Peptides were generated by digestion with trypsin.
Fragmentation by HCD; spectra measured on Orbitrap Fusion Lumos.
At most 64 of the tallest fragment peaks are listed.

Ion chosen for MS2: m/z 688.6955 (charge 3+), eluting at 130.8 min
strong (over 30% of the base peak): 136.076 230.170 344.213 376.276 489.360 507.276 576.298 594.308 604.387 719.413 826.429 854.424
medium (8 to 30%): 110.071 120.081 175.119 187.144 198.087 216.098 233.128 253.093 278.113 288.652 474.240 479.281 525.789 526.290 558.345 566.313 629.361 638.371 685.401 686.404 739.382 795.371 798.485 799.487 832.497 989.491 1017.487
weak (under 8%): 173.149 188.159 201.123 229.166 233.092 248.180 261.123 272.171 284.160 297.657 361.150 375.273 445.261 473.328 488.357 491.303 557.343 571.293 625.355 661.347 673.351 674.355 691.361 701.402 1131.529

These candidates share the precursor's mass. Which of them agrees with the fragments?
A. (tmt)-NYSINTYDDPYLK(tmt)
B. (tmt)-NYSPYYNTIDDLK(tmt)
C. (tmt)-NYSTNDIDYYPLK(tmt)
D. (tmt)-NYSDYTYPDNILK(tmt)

Choose B, (tmt)-NYSPYYNTIDDLK(tmt). Matched b and y ions: 5 for A, 12 for B, 5 for C and 5 for D.

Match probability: 99%
Fragment ions: 136.076 [Y immonium], 198.087 [int(NT-H2O)], 216.098 [int(NT)], 230.170 [cleaved tag], 233.128 [int(PY-CO)], 261.123 [int(PY)], 278.113 [int(YN)], 344.213 [b1], 376.276 [y1], 479.281 [a2], 489.360 [y2], 507.276 [b2], 566.313 [a3], 576.298 [b3-H2O], 594.308 [b3], 604.387 [y3], 673.351 [b4-H2O], 691.361 [b4], 701.402 [y4-H2O], 719.413 [y4], 826.429 [a5], 832.497 [y5], 854.424 [b5], 989.491 [a6], 1017.487 [b6], 1131.529 [b7]